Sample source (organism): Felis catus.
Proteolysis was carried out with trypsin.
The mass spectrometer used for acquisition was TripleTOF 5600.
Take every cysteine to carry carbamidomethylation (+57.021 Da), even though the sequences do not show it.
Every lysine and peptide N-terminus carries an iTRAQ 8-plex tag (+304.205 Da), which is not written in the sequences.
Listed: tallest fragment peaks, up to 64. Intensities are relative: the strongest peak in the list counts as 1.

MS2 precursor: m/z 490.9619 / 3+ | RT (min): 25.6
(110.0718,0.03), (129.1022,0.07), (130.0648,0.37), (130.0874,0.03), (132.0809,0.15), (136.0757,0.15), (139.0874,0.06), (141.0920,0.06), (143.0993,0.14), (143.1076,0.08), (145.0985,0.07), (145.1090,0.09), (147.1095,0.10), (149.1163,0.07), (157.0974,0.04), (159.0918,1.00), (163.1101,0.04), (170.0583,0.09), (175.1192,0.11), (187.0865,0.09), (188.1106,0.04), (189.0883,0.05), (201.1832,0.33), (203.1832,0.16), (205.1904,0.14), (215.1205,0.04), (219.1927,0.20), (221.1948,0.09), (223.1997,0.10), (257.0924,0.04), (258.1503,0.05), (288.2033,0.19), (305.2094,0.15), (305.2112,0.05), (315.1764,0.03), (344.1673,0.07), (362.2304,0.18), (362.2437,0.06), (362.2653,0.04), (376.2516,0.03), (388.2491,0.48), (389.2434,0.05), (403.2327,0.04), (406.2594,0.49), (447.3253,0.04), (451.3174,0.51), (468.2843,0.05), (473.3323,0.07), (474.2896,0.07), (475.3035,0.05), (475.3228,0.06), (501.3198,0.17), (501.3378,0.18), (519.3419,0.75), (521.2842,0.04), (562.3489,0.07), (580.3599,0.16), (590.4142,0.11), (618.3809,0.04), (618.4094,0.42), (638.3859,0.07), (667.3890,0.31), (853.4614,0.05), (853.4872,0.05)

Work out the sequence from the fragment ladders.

Taking the precursor at m/z 490.9619 with its charge of 3+, we get a neutral mass of 1469.864 Da.

y series, C-terminal residue first, counted from water plus a proton (19.018):
y1 451.3174: +432.2996 = K(+304.21)
y2 580.3599: +129.0425 = E
y3 667.3890: +87.0291 = S
y4 853.4614: +186.0724 = W
Last y ion to MH+: 617.41 = a gap (residues unknown)

b ions, from the N-terminus, starting at a proton (1.007):
b1 406.2594: +405.2521 = T with the terminal +304.21
b2 519.3419: +113.0825 = L/I
b3 618.4094: +99.0675 = V

Match: TLVWSEK, calculated mass 1469.870 Da. The steps do not tell L from I, so the letters chosen there are not shown by the ladders.

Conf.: secure, 99%
Peaks accounted for: immonium W (159.0918); tag ion (305.2112); b(1)+ (406.2594); y(1)+ (451.3174); b(2)-H2O+ (501.3378); b(2)+ (519.3419); y(2)-H2O+ (562.3489); y(2)+ (580.3599); a(3)+ (590.4142); b(3)+ (618.4094); y(3)+ (667.3890); y(4)+ (853.4614)